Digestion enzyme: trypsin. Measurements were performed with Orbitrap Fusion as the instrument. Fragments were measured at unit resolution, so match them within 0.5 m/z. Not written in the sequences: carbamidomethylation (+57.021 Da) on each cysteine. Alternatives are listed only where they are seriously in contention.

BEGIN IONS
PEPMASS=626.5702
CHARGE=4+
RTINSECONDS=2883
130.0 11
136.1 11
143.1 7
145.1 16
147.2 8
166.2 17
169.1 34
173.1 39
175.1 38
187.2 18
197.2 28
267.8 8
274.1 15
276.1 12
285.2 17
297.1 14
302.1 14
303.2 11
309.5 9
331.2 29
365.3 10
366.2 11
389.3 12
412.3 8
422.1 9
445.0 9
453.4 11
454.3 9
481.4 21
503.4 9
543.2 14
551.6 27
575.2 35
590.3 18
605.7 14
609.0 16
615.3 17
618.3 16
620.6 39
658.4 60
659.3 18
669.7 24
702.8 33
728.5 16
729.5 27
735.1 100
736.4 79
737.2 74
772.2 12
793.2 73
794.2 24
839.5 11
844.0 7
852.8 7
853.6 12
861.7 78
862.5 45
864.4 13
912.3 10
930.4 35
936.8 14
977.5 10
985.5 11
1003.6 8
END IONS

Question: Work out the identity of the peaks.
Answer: {"a2": 145.1, "y2++": 166.2, "b2": 173.1, "y1": 175.1, "a3": 274.1, "b3": 302.1, "y2": 331.2, "b16+++": 551.6, "y17+++ or b18+++": 620.6, "y12++": 658.4, "y18+++": 669.7, "y19+++": 702.8, "y20+++": 735.1, "y14++": 736.4, "y15++": 793.2, "y16++": 861.7, "b18++ or y17++": 930.4, "y18++": 1003.6}

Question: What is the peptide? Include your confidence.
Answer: DGEPVFHHLGVSGFATHAVVDRR (99%)